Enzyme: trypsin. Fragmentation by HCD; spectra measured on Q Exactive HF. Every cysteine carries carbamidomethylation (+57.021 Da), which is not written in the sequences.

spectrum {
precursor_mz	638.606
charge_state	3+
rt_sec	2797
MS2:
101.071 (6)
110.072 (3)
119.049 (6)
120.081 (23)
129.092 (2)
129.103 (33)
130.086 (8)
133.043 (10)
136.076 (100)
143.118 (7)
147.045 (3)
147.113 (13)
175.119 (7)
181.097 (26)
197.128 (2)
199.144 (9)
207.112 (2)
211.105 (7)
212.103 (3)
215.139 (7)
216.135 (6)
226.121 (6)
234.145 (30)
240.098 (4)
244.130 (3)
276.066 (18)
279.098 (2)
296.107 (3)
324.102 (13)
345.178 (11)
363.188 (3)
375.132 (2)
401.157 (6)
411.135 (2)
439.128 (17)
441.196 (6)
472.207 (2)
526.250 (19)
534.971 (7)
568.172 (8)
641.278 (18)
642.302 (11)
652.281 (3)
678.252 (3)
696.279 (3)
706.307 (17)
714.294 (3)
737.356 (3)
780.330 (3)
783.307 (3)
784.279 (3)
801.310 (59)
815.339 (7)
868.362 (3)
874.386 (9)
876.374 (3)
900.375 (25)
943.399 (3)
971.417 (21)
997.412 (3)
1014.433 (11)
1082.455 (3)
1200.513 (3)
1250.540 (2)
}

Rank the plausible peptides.
YCDKFTQAVCDYESK - secure, 99%

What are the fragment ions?
101.071 is immonium Q; 120.081 is immonium F; 129.103 is y(1)-H2O; 130.086 is y(1)-NH3; 133.043 is immonium C(cam); 136.076 is immonium Y; 147.113 is y(1); 216.135 is y(2)-H2O; 234.145 is y(2); 244.130 is int. DK; 276.066 is int. CD; 279.098 is int. DY; 296.107 is a(2); 324.102 is b(2); 345.178 is y(3)-H2O; 363.188 is y(3); 375.132 is int. VCD; 401.157 is y(6)++; 411.135 is a(3); 439.128 is b(3); 472.207 is b(7)++; 526.250 is y(4); 568.172 is int. CDYE; 641.278 is y(5); 696.279 is b(5)-H2O; 714.294 is b(5); 783.307 is y(6)-H2O; 784.279 is y(6)-NH3; 801.310 is y(6); 815.339 is b(6); 900.375 is y(7); 943.399 is b(7); 971.417 is y(8); 997.412 is b(8)-NH3; 1014.433 is b(8); 1082.455 is y(9)-NH3; 1200.513 is y(10)

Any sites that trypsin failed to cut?
1, after K4.

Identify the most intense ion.
m/z 136.076: immonium Y, the immonium ion of tyrosine.